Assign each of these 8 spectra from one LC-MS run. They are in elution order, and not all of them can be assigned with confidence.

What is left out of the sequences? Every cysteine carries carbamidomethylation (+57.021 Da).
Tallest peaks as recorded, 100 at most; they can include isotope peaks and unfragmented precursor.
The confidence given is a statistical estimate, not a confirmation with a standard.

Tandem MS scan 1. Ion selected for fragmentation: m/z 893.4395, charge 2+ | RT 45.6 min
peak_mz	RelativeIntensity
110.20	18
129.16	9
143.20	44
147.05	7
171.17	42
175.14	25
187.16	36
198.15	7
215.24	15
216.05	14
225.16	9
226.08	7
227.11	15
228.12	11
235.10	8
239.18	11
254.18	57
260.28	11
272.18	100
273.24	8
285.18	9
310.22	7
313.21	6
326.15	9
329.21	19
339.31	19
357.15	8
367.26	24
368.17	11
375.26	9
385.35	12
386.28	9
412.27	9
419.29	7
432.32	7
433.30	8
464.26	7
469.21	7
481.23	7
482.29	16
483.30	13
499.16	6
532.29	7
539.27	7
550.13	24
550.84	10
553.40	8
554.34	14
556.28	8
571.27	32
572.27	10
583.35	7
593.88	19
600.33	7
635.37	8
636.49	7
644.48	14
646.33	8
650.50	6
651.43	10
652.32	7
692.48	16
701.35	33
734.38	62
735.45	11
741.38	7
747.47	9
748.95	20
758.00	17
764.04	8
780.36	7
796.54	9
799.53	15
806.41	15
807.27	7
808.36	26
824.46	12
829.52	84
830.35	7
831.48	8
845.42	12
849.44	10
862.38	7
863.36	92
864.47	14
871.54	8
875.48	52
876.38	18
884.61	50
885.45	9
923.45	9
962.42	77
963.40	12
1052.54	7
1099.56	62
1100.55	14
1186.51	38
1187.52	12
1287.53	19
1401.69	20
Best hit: GITINTSHVEYD(-18.01)TPTR
Match probability: 50%
Alternative assignments: GITINTSHVEYDT(-18.01)PTR (confidence 20%); GITINTSHVEYDTPT(-18.01)R (confidence 20%)
Localization is not certain.
Measured neutral mass: 1784.864 Da
Assignments, taking the likeliest candidate: immonium H = 110.20; a2 = 143.20; b2 = 171.17; y1 = 175.14; b3-H2O = 254.18; b3 = 272.18; a4 = 357.15; b4-H2O = 367.26; b4 = 385.35; b5-H2O = 481.23; b5-NH3 = 482.29; b5 = 499.16; y5-H2O = 553.40; y5-NH3 = 554.34; y5 = 571.27; y5 isotope = 572.27; b6-NH3 = 583.35; y10++ = 593.88; b6 = 600.33; y11-H2O++ = 635.37; y11++ = 644.48; y12++ = 701.35; y6 = 734.38; y6 isotope = 735.45; y13++ = 758.00; b8-H2O = 806.41; b8-H2O isotope = 807.27; y14++ = 808.36; b8 = 824.46; y7-H2O = 845.42; y7 = 863.36; y7 isotope = 864.47; prec-H2O++ = 884.61; b9 = 923.45; y8 = 962.42; y8 isotope = 963.40; b10 = 1052.54; y9 = 1099.56; y9 isotope = 1100.55; y10 = 1186.51; y10 isotope = 1187.52; y11 = 1287.53; y12 = 1401.69

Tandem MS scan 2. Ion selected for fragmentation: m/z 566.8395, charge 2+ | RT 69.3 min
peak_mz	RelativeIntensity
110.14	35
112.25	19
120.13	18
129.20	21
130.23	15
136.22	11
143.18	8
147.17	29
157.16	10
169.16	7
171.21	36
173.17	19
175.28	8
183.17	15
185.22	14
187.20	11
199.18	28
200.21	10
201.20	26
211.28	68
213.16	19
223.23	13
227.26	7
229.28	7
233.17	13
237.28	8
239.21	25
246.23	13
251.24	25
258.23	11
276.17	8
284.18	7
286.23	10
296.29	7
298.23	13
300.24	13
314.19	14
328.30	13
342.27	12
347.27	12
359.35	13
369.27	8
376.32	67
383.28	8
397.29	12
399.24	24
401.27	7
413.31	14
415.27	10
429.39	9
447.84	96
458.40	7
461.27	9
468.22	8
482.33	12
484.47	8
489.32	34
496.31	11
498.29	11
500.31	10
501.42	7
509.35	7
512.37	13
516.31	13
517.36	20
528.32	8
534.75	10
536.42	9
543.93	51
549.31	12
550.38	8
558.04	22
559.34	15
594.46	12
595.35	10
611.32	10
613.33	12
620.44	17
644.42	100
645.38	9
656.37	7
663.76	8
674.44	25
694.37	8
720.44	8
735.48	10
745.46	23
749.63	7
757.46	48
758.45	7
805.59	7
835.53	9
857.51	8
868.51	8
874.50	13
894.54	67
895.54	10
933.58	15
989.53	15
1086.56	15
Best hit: (+26.02)-VLHLPTVAEK
Match probability: 75%
Measured neutral mass: 1131.664 Da
Assignments: immonium H = 110.14; y1 = 147.17; a2 = 211.28; b2 = 239.21; y2 = 276.17; y3 = 347.27; b3 = 376.32; y8++ = 447.84; a4 = 461.27; b4 = 489.32; prec-H2O++ = 558.04; y6 = 644.42; y6 isotope = 645.38; y7 = 757.46; y7 isotope = 758.45; b8 = 857.51; y8 = 894.54; y8 isotope = 895.54

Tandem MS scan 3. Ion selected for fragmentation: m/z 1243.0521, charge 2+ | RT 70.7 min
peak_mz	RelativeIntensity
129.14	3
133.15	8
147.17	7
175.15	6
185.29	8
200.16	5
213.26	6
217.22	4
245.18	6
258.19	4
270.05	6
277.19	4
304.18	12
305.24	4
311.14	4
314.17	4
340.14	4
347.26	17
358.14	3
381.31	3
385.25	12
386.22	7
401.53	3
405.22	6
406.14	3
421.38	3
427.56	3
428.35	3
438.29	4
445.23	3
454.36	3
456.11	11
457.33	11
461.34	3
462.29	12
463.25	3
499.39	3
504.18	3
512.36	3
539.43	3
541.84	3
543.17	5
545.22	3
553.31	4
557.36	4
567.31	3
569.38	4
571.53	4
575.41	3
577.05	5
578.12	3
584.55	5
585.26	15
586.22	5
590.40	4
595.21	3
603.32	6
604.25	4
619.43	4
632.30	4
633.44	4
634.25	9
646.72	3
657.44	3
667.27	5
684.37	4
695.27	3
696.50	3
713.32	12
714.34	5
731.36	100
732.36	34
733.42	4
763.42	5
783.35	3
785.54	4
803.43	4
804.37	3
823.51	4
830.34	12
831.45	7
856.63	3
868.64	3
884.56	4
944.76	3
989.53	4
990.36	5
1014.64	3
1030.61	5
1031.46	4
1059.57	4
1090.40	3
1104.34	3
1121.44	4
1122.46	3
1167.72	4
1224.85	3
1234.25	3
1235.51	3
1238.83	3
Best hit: MICYGASSHNLCFLVPGDDAEK picked at isotope +1
Match probability: 95%
Modified residues: only the fixed ones; Chemical formula: C106H162N28O35S3; Bonds covered: 10 of 21; Measured neutral mass: 2484.090 Da (M+1 peak)
Assignments: y1-H2O = 129.14; y1 = 147.17; a2 = 217.22; b2 = 245.18; y2-H2O = 258.19; y3 = 347.26; b3 = 405.22; y4-NH3 = 445.23; y4 = 462.29; y4 isotope = 463.25; y6 = 634.25; y7-H2O = 713.32; y7 = 731.36; y7 isotope = 732.36; b7 = 783.35; y8 = 830.34; y8 isotope = 831.45; b9-H2O = 989.53; b10 = 1121.44

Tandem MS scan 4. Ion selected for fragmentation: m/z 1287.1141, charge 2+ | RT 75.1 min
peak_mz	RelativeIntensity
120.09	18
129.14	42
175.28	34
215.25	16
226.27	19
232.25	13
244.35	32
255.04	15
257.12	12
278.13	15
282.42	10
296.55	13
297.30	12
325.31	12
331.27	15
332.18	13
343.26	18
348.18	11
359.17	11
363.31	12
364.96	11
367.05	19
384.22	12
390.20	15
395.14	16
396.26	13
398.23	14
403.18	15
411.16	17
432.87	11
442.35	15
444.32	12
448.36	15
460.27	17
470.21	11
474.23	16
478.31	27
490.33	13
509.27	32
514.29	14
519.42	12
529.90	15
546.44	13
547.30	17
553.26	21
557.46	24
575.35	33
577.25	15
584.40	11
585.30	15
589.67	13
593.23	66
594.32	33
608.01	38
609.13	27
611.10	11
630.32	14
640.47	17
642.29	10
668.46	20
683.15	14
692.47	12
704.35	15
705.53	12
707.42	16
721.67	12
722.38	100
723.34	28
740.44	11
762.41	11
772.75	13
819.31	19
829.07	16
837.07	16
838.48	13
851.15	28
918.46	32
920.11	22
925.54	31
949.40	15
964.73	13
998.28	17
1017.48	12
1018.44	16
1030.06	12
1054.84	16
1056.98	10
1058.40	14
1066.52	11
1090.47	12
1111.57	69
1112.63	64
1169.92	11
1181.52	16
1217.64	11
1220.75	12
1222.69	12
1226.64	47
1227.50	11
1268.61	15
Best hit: FSDKDEPVVTVEN(+0.98)GEFAVVNYGR picked at isotope +1
Match probability: 90%
Modified residues: deamidation on N13; Chemical formula: C114H170N28O40; Bonds covered: 15 of 22; Measured neutral mass: 2572.214 Da (M+1 peak)
Assignments: y1 = 175.28; y2 = 232.25; y3 = 395.14; b4-H2O = 460.27; b4 = 478.31; y4 = 509.27; b5-H2O = 575.35; b5 = 593.23; b5 isotope = 594.32; b6-H2O = 704.35; y6 = 707.42; b6 = 722.38; b6 isotope = 723.34; b7 = 819.31; b8 = 918.46; y8 = 925.54; b9 = 1017.48; y10 = 1111.57; b11 = 1217.64; y11 = 1226.64; y11 isotope = 1227.50

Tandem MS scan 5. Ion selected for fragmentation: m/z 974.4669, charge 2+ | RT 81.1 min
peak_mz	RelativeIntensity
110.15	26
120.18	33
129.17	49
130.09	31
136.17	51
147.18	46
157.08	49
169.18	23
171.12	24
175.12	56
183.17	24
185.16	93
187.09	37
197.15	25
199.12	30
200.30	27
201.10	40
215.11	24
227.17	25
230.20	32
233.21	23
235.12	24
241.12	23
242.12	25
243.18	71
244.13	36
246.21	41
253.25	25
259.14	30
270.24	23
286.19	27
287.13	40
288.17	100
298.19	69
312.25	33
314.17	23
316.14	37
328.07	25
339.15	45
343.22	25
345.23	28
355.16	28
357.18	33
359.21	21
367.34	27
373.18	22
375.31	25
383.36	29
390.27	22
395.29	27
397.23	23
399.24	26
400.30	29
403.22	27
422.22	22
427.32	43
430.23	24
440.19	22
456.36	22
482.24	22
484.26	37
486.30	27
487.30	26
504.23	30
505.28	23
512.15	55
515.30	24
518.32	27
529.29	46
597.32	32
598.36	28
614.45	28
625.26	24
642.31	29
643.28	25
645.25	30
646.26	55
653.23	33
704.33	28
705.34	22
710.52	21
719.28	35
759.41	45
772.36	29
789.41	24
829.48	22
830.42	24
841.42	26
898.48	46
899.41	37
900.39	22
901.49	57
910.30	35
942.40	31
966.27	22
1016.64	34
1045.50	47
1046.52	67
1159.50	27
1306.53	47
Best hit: ALLEFDDQDAALQN(+0.98)DIR
Match probability: 95%
Modified residues: deamidation on N14; Chemical formula: C83H130N22O32; Bonds covered: 12 of 16; Measured neutral mass: 1946.919 Da
Assignments: immonium F = 120.18; a2 or y1-H2O = 157.08; y1 = 175.12; b2 = 185.16; a3 or y2-H2O = 270.24; y2 = 288.17; b3 = 298.19; a4 = 399.24; y3 = 403.22; b4 = 427.32; y4 = 518.32; y5 = 646.26; y6 = 759.41; y7 = 830.42; y8 = 901.49; y9 = 1016.64

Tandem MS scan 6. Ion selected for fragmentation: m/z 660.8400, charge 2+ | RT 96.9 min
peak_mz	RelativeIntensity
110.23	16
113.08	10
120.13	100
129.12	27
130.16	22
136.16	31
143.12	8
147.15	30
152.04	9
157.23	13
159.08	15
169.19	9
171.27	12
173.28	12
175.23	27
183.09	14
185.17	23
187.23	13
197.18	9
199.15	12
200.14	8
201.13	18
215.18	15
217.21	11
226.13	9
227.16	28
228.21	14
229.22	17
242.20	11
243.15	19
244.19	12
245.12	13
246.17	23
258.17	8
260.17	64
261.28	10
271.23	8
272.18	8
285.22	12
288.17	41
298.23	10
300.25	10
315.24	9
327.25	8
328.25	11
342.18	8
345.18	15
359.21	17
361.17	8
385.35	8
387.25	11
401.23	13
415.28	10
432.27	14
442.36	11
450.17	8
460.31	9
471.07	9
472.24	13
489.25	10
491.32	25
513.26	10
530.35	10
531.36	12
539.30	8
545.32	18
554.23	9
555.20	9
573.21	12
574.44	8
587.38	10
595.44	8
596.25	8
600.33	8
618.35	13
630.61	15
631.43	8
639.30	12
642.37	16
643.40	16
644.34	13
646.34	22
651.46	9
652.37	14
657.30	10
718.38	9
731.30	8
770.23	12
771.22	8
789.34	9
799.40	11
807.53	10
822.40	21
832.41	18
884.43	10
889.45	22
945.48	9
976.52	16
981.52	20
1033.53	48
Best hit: (+26.02)-NFGSGWTWLVK
Match probability: 85%
Modified residues: an acetaldehyde adduct on the N-terminus; Bonds covered: 9 of 10; Measured neutral mass: 1319.665 Da
Assignments: a1 = 113.08; immonium F = 120.13; y1-H2O = 129.12; y1 = 147.15; immonium W = 159.08; y2 = 246.17; a2 = 260.17; b2 = 288.17; y3-NH3 = 342.18; b3 = 345.18; y3 = 359.21; b4 = 432.27; y4 = 545.32; y5 = 646.34; b6-H2O = 657.30; y6 = 832.41; y7 = 889.45; y8 = 976.52; y9 = 1033.53

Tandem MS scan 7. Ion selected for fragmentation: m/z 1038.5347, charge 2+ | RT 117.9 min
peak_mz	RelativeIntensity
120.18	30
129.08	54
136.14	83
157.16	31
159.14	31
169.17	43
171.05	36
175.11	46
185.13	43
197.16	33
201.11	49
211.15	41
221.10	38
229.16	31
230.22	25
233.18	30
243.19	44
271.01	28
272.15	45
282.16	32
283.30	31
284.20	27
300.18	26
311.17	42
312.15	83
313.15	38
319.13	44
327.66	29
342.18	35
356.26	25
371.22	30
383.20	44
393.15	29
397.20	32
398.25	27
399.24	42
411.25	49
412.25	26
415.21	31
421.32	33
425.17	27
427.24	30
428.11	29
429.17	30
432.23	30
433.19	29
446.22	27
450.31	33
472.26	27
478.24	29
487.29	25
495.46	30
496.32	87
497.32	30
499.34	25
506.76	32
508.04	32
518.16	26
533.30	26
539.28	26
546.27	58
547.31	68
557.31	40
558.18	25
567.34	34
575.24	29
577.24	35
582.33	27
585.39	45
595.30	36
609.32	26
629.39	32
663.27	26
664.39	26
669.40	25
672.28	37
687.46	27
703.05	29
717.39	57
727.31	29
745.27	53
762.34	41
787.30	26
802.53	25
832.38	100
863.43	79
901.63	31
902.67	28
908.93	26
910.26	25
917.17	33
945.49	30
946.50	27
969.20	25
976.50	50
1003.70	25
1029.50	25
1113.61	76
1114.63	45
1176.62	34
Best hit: (+42.01)-EGISDQDLSLLGFILNSGR
Match probability: 85%
Modified residues: acetylation on the N-terminus; Chemical formula: C90H146N24O32; Bonds covered: 12 of 18; Measured neutral mass: 2075.055 Da
Assignments: immonium F = 120.18; y1 = 175.11; a2 = 201.11; b2 = 229.16; y3 = 319.13; b3 = 342.18; b4 = 429.17; y4 = 433.19; y5 = 546.27; b6 = 672.28; y13++ = 703.05; b7 = 787.30; y8 = 863.43; y9 = 976.50; prec-H2O++ = 1029.50; y11 = 1176.62

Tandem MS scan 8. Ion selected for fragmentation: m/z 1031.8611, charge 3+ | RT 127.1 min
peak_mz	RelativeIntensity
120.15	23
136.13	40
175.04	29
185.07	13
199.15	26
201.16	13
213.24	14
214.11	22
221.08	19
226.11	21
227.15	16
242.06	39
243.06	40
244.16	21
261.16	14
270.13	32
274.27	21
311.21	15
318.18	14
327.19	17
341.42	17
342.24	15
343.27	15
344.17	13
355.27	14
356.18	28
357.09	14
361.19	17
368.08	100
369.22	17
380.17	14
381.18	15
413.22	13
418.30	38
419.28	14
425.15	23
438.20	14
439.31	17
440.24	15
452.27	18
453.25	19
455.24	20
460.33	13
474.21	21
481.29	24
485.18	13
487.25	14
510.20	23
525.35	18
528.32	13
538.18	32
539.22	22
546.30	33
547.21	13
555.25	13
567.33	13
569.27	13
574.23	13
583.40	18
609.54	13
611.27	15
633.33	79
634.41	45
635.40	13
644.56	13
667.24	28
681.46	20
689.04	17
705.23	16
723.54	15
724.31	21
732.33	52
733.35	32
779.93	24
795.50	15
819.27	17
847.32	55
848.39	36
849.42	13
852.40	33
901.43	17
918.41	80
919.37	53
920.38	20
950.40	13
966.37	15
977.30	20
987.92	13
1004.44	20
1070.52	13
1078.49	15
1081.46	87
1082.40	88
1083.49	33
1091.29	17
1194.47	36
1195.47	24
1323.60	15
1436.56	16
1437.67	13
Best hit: GYM(+15.99)IGPN(+0.98)GAVNLQIIVNQLYADVSQGSVR
Match probability: 75%
Alternative assignments: GYM(+15.99)IGPNGAVN(+0.98)LQIIVNQLYADVSQGSVR (confidence 10%)
Localization is not certain.
Measured neutral mass: 3092.561 Da
Assignments, taking the likeliest candidate: immonium Y = 136.13; y1 = 175.04; b2 = 221.08; y2 = 274.27; y3 = 361.19; b3 = 368.08; b3 isotope = 369.22; y4 = 418.30; y4 isotope = 419.28; b4 = 481.29; a5 = 510.20; b5 = 538.18; y5 = 546.30; y5 isotope = 547.21; y6 = 633.33; b14++ = 723.54; y7 = 732.33; y7 isotope = 733.35; b15++ = 779.93; y8 = 847.32; y8 isotope = 848.39; y9-NH3 = 901.43; y9 = 918.41; y9 isotope = 919.37; b18++ = 950.40; b10 = 977.30; y10 = 1081.46; y11 = 1194.47; y11 isotope = 1195.47; y13 = 1436.56; y13 isotope = 1437.67

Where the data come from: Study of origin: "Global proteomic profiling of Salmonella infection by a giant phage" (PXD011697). Species of origin: Salmonella phage SPN3US. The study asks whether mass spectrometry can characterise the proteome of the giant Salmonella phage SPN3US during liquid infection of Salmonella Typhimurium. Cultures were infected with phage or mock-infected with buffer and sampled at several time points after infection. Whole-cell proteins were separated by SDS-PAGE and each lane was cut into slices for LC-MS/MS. Sample conditions: material: cells; medium: M9CA medium with glucose. The proteins were cleaved with trypsin. Data acquired on Orbitrap Fusion Lumos. Expect fragment mass errors of up to 0.5 m/z.